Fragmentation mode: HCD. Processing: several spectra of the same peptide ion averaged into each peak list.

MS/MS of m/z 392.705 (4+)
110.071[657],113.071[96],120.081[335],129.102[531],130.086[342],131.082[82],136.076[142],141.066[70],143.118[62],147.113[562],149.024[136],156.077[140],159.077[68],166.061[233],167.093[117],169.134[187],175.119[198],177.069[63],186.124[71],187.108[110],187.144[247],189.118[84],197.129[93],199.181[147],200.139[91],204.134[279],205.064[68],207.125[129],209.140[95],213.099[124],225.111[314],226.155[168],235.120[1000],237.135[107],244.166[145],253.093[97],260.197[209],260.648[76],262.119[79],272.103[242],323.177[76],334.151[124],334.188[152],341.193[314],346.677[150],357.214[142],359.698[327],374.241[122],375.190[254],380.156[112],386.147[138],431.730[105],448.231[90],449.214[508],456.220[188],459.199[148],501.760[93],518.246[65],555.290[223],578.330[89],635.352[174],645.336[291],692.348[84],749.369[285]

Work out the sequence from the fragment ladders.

The precursor has m/z 392.705 and charge 4+, which gives a neutral mass of 1566.791 Da.

y ladder (C-terminus first), start = water + proton (19.018):
y1 147.113: +128.095 = K
y2 204.134: +57.021 = G
y3 341.193: +137.059 = H
y4 456.220: +115.027 = D
y5 555.290: +99.070 = V
y6 692.348: +137.058 = H
y7 749.369: +57.021 = G
From the last y ion up to MH+: 818.43 = an unresolved gap

b series | from N-terminus | start H+ (1.007):
b2 235.120: +234.113 = a gap that fits A + Y, or F + S, or H + P (order open)
b3 334.188: +99.068 = V
b4 449.214: +115.026 = perhaps D

Across the two ladders, b 449.214 to the complement of y 749.369: 370.22 = an unresolved gap

Putting the steps together: [gap 234.113]V[gap 115.026][gap 370.22]GHVDHGK. This is not a full sequence.

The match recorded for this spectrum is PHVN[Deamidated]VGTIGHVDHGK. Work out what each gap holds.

234.113 Da is PH, whose residues add up to 234.112.
115.026 Da is N[Deamidated], whose residues add up to 115.027.
370.22 Da is VGTI, whose residues add up to 370.222.
Whole peptide: calculated 1566.790 Da, measured 1566.791.

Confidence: secure, 99%
Identified fragments:
110.07  imm H
129.10  y1-H2O
130.09  y1-NH3
131.08  GT-CO internal
141.07  GT-H2O internal
147.11  y1
159.08  GT internal
186.12  y2-H2O
187.11  y2-NH3
204.13  y2
207.13  a2
209.14  HV-CO internal
225.11  b4²⁺
235.12  b2
237.14  HV internal
253.09  DH internal
334.19  b3
341.19  y3
346.68  y6²⁺
375.19  y7²⁺
431.73  y8²⁺
449.21  b4
456.22  y4
501.76  y10-H2O²⁺
555.29  y5
692.35  y6
749.37  y7